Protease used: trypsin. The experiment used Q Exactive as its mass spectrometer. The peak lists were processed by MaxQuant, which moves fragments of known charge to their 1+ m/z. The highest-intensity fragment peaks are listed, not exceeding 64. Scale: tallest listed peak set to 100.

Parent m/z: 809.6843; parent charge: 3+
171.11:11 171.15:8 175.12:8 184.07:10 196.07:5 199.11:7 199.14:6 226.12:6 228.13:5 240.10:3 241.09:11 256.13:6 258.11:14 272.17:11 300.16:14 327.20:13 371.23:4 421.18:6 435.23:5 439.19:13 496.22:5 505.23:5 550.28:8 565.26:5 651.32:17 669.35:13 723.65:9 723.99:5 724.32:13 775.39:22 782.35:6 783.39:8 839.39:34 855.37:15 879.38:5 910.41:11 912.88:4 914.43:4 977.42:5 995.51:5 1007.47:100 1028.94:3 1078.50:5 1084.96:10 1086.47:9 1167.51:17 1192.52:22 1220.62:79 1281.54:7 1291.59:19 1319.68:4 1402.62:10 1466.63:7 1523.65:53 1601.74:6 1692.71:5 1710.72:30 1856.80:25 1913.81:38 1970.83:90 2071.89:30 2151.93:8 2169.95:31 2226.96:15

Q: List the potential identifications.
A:
1. GGSGPTGGFWGGQNC[+57.0215]PAGMTSC[+57.0215]RK (confidence 99%)

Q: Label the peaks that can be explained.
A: 171.11 (internal PT-CO) | 184.07 (b3-H2O) | 199.11 (internal PT) | 226.12 (internal PAG) | 241.09 (b4-H2O) | 256.13 (internal GPT) | 439.19 (b6-H2O) | 496.22 (b7-H2O) | 550.28 (y4) | 651.32 (y5) | 782.35 (y6) | 839.39 (y7) | 855.37 (y15++) | 910.41 (y8) | 977.42 (y18-NH3++) | 1007.47 (y9) | 1084.96 (y20++) | 1167.51 (y10) | 1281.54 (y11) | 1466.63 (y13) | 1523.65 (y14) | 1692.71 (y15-NH3) | 1856.80 (y16) | 1913.81 (y17) | 1970.83 (y18) | 2071.89 (y19) | 2151.93 (y20-NH3)